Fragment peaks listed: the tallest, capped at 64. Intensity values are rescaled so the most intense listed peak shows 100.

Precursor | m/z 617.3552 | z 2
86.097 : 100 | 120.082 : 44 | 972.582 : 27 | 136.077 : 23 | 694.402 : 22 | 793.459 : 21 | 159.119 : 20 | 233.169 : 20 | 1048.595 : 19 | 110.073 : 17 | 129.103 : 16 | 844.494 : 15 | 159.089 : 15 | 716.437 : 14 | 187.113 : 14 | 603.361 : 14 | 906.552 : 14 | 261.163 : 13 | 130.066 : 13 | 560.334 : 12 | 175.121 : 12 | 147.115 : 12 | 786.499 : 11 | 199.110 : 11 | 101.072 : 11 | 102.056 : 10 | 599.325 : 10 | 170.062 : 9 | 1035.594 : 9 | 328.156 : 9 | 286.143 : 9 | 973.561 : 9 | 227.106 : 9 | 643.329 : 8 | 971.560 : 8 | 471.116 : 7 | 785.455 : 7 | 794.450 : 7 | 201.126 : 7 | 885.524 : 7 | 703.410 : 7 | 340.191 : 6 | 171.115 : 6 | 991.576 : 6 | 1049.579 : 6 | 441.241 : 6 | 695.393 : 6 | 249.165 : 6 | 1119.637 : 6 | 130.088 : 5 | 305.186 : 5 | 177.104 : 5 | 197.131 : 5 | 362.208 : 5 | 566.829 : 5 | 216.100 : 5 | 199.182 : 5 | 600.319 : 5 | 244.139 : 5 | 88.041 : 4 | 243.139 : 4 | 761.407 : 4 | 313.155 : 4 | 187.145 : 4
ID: TPELVSALTFR, 0.80 / anything else, 0.20
Fragment ions:
86.097 L/I immonium
120.082 F immonium
694.402 y6
793.459 y7
906.552 y8
175.121 y1
199.110 b2
102.056 E immonium
1035.594 y9
328.156 b3
340.191 int(PEL)
171.115 a2
441.241 b4
566.829 y10²⁺

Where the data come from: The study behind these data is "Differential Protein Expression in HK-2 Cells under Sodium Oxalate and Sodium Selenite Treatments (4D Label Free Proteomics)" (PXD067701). Source organism: Homo sapiens. Sample details: strain: HK-2; material: cells; treatment: sodium oxalate. Enzyme: trypsin. Acquisition details: instrument Q Exactive, fragmentation HCD.